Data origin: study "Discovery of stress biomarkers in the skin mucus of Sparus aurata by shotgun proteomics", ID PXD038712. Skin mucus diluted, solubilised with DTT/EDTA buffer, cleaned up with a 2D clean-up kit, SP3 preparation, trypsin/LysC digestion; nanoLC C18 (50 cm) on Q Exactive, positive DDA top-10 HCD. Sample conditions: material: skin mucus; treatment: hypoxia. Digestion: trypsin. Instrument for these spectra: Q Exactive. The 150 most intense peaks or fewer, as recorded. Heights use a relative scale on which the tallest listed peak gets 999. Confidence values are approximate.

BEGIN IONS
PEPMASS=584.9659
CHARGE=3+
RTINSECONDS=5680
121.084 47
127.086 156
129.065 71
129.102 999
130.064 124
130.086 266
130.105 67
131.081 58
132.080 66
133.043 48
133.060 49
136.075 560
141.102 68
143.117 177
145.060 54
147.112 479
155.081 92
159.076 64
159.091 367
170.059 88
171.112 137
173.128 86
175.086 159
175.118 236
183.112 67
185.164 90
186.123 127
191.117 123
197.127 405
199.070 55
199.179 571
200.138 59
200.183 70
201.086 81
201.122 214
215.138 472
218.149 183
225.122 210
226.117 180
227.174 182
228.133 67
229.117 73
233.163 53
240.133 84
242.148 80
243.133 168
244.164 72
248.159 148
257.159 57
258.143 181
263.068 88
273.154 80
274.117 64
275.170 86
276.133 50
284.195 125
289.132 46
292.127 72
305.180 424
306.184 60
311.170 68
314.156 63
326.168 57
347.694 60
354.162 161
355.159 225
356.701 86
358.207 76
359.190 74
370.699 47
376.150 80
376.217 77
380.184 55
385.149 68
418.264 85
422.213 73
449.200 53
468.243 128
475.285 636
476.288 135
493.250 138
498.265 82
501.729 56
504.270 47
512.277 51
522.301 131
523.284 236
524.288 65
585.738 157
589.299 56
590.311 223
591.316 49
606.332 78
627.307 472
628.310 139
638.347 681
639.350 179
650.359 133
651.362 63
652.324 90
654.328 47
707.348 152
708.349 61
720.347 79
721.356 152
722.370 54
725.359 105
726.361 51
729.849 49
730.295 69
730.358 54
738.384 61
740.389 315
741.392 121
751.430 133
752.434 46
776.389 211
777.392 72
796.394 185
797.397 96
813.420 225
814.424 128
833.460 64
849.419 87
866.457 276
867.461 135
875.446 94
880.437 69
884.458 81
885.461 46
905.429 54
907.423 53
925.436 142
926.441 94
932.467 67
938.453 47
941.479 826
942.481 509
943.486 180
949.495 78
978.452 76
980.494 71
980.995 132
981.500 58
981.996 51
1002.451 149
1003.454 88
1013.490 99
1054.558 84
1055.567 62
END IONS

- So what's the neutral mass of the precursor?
  Take the m/z, subtract 1.00728, multiply what remains by 3, and you get 1751.876 Da.

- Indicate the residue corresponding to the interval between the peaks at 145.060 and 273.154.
  That is a gap of 128.094, so it matches lysine (K) (residue mass 128.095).

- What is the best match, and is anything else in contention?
  - SGKPQELM(ox)DLYGISAK (99%)

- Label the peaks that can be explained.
    147.11 y(1)
  218.15 y(2)
  305.18 y(3)
  418.26 y(4)
  475.29 y(5)
  638.35 y(6)
  751.43 y(7)
  376.22 y(7)^2+
  866.46 y(8)
  1013.49 y(9)
  145.06 b(2)
  273.15 b(3)
  498.27 b(5)
  627.31 b(6)
  314.16 b(6)^2+
  740.39 b(7)
  370.70 b(7)^2+
  1002.45 b(9)
  501.73 b(9)^2+
  129.10 y(1)-18
  130.09 y(1)-17
  200.14 y(2)-18
  201.12 y(2)-17
  949.50 y(9)-64
  796.39 y(14)-17^2+
  938.45 b(9)-64
  240.13 internal GIS-18
  258.14 internal GIS
  355.16 internal PQE
  376.15 internal LM(ox)D
  449.20 internal DLYG
  468.24 internal PQEL
  136.08 imm. Y
  130.11 y(1)-18 13C
  306.18 y(3) 13C
  476.29 y(5) 13C
  628.31 b(6) 13C
  639.35 y(6) 13C
  741.39 b(7) 13C
  752.43 y(7) 13C
  867.46 y(8) 13C
  1003.45 b(9) 13C